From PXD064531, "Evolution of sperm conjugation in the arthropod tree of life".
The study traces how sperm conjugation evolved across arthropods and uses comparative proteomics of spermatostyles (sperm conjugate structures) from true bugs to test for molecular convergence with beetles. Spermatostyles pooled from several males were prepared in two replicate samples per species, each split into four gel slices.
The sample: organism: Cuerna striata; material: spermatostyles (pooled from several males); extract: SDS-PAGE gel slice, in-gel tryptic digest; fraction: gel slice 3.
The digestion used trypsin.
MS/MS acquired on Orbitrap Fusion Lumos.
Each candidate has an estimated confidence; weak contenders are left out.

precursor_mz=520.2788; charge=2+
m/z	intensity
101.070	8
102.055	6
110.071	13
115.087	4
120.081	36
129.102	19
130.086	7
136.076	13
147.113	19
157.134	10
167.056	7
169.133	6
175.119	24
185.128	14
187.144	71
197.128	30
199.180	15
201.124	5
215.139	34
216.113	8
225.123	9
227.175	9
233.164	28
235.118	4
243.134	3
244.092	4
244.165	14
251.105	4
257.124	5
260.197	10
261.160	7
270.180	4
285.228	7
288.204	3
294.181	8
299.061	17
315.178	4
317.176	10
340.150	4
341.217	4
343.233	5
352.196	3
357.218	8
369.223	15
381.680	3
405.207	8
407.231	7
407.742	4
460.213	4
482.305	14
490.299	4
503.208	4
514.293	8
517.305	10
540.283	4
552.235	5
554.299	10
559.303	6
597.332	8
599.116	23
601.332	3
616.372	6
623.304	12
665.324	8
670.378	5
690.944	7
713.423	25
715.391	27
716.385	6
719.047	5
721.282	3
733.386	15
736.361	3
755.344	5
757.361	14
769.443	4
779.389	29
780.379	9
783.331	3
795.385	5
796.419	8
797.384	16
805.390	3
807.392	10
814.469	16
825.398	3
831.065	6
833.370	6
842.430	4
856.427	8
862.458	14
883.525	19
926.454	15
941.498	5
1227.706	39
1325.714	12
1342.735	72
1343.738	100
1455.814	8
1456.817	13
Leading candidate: IFGVSEM[Oxidation]LK
Match probability: 90%
Modifications: oxidation on M7
Precursor error: +1.0 ppm
Intensity explained: 20%
Source protein: NADP-dependent oxidoreductase domain-containing protein (g.23600, A0A1B6G942)
Precursor neutral mass: 1038.543 Da
Residues whose order the peaks leave open: G3-V4, S5-E6
Matched peaks: 147.113: y1 | 260.197: y2 | 407.231: y3 | 623.304: y5 | 779.389: y7 | 926.454: y8 | 261.160: b2 | 129.102: y1-H2O | 130.086: y1-NH3 | 343.233: y3-CH4SO | 559.303: y5-CH4SO | 715.391: y7-CH4SO | 862.458: y8-CH4SO | 233.164: a2 | 102.055: immonium E | 120.081: immonium F